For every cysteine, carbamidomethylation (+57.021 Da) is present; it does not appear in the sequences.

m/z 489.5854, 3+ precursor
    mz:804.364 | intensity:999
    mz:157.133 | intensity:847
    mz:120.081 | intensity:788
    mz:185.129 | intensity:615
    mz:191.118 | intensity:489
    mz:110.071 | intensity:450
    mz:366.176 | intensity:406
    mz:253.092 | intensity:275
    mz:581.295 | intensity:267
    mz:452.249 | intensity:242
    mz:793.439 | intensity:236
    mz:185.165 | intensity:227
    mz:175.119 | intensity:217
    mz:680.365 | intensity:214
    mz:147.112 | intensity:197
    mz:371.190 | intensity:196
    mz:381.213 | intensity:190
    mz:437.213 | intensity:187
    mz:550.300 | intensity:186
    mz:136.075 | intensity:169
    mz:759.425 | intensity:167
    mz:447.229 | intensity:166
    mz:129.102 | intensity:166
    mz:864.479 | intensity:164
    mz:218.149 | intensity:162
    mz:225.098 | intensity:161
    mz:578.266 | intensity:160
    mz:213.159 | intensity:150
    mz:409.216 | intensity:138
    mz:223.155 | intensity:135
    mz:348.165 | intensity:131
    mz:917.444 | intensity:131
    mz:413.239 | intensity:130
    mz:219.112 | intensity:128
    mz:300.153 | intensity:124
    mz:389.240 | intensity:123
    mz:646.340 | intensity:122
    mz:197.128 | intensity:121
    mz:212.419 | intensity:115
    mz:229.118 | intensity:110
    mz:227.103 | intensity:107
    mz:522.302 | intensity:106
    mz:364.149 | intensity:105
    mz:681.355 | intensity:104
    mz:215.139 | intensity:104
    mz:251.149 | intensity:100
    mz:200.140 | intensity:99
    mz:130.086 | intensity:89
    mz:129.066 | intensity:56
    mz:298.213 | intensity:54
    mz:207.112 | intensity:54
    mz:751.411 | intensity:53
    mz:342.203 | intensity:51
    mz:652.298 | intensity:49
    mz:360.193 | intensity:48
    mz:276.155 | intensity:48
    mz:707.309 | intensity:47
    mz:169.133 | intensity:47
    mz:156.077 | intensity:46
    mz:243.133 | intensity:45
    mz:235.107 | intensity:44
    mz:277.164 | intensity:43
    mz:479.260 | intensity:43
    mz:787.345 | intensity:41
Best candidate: IAIDHLPEM(+15.99)AGQR (confident, 99%)
PTMs: oxidation on M9; Molecular formula: C62H103N19O20S; Theoretical neutral mass: 1465.7347 Da; Precursor error: -0.3 ppm; Explained intensity: 41%; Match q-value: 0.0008; Measured neutral mass: 1465.734 Da; Residues the ladder does not order: I1-A2, M9-A10, G11-Q12
Fragment annotation:
175.119 y(1)
360.193 y(3)
578.266 y(5)
707.309 y(6)
804.364 y(7)
917.444 y(8)
185.129 b(2)
298.213 b(3)
413.239 b(4)
550.300 b(5)
787.345 y(7)-NH3
157.133 a(2)
522.302 a(5)
300.153 AID internal
366.176 IDH internal
437.213 AIDH internal
479.260 IDHL internal
110.071 immonium H

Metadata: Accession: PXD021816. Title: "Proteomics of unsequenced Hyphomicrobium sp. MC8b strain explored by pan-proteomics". The biological source of the sample is Hyphomicrobium sp. MC8b. Sample conditions: strain: MC8b; material: cells; medium: mineral minimal medium; time: exponential phase; genome: PRJEB40967. Digested with trypsin. The spectra were recorded on Q Exactive HF.